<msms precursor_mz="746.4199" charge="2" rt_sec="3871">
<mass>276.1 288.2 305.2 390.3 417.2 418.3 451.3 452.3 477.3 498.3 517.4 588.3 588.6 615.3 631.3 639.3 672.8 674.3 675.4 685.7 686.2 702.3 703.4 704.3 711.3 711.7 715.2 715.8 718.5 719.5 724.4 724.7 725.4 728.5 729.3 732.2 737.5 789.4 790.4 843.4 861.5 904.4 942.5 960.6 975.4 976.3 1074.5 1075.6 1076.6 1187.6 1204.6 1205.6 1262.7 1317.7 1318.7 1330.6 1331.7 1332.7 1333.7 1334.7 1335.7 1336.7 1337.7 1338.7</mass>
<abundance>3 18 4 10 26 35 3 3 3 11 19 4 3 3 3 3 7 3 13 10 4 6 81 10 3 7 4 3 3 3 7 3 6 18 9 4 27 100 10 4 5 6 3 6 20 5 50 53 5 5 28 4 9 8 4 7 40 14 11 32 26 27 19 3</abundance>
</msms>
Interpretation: (tmtpro)-IVADGTVDELR, 99%
Molecular formula: C58[13C]7H111N15[15N]2O22
Monoisotopic mass: 1490.8265 Da
Error: -0.8 ppm
Share of listed intensity explained: 63%
Bonds covered: 9 of 10
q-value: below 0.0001
Source protein: Putative ABC transporter ATP-binding protein (KY5_3245c, A0A291Q9V4)
Neutral mass: 1490.825 Da
Order not shown by the fragments: G5-T6
Peak annotations: 288.2 y2, 417.2 y3, 631.3 y5, 789.4 y7, 904.4 y8, 975.4 y9, 1074.5 y10, 418.3 b1, 517.4 b2, 588.3 b3, 703.4 b4, 861.5 b6, 960.6 b7, 1075.6 b8, 1204.6 b9, 1317.7 b10, 843.4 b6-H2O, 942.5 b7-H2O, 1187.6 b9-NH3, 390.3 a1, 675.4 a4, 737.5 parent-H2O²⁺, 704.3 b4 isotope, 790.4 y7 isotope, 976.3 y9 isotope, 1076.6 b8 isotope, 1205.6 b9 isotope, 1318.7 b10 isotope

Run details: Sample source (organism): Streptomyces formicae. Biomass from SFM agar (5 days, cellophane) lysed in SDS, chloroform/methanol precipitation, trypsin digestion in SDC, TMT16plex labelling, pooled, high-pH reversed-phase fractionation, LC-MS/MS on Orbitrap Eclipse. Sample conditions: material: whole-cell biomass; medium: SFM agar; time: 5 days growth. Peptides were generated by digestion with trypsin. Mass spectrometer Orbitrap Eclipse, fragmentation CID. Low-resolution MS/MS; allow 0.5 m/z on fragment masses.